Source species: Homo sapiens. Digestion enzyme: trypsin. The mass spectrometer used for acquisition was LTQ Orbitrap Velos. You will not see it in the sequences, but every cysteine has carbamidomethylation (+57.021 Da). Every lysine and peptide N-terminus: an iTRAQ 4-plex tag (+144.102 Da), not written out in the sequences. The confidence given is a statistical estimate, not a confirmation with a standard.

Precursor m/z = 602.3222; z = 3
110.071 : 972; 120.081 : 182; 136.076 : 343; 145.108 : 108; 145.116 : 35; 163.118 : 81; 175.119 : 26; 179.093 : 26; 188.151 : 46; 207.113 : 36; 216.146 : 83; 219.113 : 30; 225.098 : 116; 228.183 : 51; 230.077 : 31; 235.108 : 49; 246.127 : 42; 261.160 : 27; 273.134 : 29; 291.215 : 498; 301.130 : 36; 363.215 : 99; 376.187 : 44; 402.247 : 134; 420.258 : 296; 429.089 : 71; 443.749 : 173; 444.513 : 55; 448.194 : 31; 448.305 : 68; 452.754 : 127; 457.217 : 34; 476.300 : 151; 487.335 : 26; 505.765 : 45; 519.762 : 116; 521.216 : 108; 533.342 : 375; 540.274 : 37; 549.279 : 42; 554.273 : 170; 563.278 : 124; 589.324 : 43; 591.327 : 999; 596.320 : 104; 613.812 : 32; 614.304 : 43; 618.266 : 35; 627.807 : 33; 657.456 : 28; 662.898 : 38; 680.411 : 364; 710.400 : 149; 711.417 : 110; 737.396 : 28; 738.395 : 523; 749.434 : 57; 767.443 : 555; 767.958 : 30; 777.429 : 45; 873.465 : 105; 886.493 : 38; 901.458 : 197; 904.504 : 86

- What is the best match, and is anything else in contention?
  AFLDFYHSFLEK
Match confidence: 99%

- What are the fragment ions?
  imm(H) at 110.071, imm(F) at 120.081, imm(Y) at 136.076, a1 at 188.151, int SF-CO at 207.113, b1 at 216.146, int HS at 225.098, int SF at 235.108, int FL at 261.160, int YH-CO at 273.134, y1 at 291.215, int YH at 301.130, b2 at 363.215, int FLD at 376.187, y2-H2O at 402.247, y2 at 420.258, y6-H2O^2 at 443.749, a3 at 448.305, y6^2 at 452.754, b3 at 476.300, b7^2 at 519.762, y3 at 533.342, b8-H2O^2 at 554.273, b8^2 at 563.278, b4 at 591.327, precursor-H2O^3 at 596.320, b9-H2O^2 at 627.807, y4 at 680.411, a5 at 710.400, b5 at 738.395, y5-H2O at 749.434, y5 at 767.443, a6 at 873.465, y6-H2O at 886.493, b6 at 901.458, y6 at 904.504